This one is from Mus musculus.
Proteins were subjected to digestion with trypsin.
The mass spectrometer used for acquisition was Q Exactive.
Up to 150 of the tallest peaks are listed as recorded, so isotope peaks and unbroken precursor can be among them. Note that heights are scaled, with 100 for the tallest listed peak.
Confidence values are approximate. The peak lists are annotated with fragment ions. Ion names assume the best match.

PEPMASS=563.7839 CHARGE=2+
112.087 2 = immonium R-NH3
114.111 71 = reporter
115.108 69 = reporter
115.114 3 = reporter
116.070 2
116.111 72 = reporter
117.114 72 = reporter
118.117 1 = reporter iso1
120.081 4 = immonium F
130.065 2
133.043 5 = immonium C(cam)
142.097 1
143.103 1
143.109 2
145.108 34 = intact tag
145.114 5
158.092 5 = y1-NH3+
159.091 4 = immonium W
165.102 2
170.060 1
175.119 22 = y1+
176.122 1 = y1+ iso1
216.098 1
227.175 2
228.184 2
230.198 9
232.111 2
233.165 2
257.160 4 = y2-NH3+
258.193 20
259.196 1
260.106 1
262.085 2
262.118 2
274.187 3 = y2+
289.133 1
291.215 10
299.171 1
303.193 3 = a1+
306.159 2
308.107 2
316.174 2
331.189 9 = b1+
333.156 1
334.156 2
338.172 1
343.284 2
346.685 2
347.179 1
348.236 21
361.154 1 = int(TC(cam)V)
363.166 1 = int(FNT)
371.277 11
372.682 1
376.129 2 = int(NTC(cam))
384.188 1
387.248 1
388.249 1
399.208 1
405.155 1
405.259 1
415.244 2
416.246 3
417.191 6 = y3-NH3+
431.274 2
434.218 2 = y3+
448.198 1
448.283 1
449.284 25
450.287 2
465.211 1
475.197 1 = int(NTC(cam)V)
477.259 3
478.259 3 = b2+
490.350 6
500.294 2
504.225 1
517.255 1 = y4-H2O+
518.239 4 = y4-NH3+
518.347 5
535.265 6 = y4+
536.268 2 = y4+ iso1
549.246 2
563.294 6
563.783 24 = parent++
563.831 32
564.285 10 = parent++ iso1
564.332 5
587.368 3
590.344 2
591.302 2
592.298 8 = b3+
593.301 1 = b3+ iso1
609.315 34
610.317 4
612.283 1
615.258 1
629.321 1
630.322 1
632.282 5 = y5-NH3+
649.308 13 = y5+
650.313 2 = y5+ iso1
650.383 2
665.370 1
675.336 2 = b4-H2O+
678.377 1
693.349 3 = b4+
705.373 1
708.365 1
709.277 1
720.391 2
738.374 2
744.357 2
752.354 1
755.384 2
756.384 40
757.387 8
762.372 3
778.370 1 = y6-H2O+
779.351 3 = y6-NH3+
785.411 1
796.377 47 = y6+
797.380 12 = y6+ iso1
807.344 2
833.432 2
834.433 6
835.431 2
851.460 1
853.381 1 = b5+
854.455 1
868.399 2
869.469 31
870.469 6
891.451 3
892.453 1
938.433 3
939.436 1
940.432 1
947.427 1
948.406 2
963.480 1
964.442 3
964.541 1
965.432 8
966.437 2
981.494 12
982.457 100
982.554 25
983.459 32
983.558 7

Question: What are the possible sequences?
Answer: (itraq4)-WFNTC(cam)VR (near certain)

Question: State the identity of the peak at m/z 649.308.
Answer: Peak at m/z 649.308, assigned y5+: the last 5 residues (NTCVR), charge 1+.

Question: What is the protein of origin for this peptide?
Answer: Valine--tRNA ligase (Vars1, Q9Z1Q9), residues 190 to 196.

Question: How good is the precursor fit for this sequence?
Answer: Error +1.9 ppm vs. calculated m/z 563.7828.

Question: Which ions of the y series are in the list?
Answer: y1, y2, y3, y4, y5 and y6.